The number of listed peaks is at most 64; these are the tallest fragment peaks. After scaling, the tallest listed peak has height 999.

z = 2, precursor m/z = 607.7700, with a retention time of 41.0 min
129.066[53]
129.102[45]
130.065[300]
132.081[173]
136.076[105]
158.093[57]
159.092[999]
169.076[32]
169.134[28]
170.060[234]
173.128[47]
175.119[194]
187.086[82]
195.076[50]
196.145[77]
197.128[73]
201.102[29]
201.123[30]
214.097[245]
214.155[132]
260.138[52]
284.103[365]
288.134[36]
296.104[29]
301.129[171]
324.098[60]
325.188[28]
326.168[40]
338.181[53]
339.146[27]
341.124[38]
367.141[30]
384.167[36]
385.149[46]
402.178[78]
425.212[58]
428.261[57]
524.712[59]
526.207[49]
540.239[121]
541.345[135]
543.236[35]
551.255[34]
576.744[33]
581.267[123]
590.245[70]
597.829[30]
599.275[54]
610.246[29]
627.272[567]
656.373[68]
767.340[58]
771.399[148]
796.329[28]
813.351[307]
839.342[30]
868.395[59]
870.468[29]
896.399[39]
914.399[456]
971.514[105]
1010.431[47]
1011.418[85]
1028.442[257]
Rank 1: WNTWSS(fo)SYR
Confidence in the match: probable, 85%
Mods: formylation on S6 | Monoisotopic mass: 1213.5152 Da | Cleavages seen: 8 of 8 | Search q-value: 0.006 | From protein: Beta-crystallin B1 (CRYBB1, P53674) | Residues: 124-132 | Protein's organism: Homo sapiens
Peak labels:
136.076: imm Y
158.093: y1-NH3+
159.092: imm W
175.119: y1+
260.138: int(TW-CO)
284.103: b2-NH3+
288.134: int(TW)
301.129: b2+
338.181: y2+
384.167: b3-H2O+
385.149: b3-NH3+
402.178: b3+
425.212: y3+
540.239: y4+
610.246: y5-NH3+
627.272: y5+
796.329: y6-NH3+
813.351: y6+
914.399: y7+
1010.431: y8-H2O+
1011.418: y8-NH3+
1028.442: y8+

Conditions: Species: Homo sapiens. Experimental condition: material: lens fiber cells; extract: urea-insoluble fraction; lens region: inner nucleus. The peptides come from proteins digested with trypsin. Acquired on Q Exactive with HCD.